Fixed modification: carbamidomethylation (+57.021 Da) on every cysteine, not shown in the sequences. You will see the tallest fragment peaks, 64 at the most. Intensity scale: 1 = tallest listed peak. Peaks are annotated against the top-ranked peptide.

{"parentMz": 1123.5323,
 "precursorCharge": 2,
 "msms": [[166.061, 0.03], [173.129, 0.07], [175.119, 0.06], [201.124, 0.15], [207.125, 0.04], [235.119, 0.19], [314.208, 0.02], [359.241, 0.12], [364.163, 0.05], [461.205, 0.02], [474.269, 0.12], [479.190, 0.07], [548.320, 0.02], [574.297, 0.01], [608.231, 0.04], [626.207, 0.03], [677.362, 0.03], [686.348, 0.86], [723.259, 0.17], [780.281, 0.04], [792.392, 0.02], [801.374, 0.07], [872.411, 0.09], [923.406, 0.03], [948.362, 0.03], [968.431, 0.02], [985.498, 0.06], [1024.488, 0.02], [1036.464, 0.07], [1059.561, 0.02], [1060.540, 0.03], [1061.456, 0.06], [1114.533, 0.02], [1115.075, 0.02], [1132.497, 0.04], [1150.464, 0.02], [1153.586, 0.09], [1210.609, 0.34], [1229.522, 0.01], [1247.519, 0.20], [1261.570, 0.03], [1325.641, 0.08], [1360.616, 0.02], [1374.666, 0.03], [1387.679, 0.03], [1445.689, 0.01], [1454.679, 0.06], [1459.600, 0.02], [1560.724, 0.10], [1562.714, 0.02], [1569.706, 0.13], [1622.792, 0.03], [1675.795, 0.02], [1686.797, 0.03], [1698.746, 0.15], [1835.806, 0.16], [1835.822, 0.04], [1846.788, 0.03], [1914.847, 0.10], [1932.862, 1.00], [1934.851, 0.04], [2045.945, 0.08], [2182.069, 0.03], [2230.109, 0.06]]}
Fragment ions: 175.12: y1 +R; 359.24: y3 +AL; 474.27: y4 +D; 686.35: y6 +PD; 801.37: y7 +D; 872.41: y8 +A; 985.50: y9 +L; 1153.59: y11 +PA; 1210.61: y12 +G; 1325.64: y13 +D; 1454.68: y14 +E; 1569.71: y15 +D; 1698.75: y16 +E; 1835.81: y17 +H; 1932.86: y18 +P; 2045.95: y19 +I; 201.12: b2 +TV; 314.21: b3 +I; 548.32: b5 +PH; 677.36: b6 +E; 792.39: b7 +D; 1036.46: b9 +ED; 1261.57: b12 +GPA; 1374.67: b13 +L; 1445.69: b14 +A; 1560.72: b15 +D; 1914.85: y18-H2O; 173.13: a2; 1114.53: precursor-H2O^2; 207.13: PH-CO internal; 235.12: PH internal; 364.16: PHE internal; 479.19: PHED internal; 608.23: PHEDE internal; 723.26: PHEDED internal
Assignment: TVIPHEDEDGPALADPDDALR - 99%
Elemental formula: C95H148N26O37 | Matched intensity: 83% | Bonds covered: 16 of 20 | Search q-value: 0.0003 | Precursor neutral mass: 2245.050 Da

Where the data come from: The biological source of the sample is Streptomyces rimosus subsp. rimosus. The sample: material: cells. Cleavage enzyme: trypsin. Source instrument: Q Exactive HF. Processing: isotope clusters collapsed and converted to charge 1; other peaks left as measured.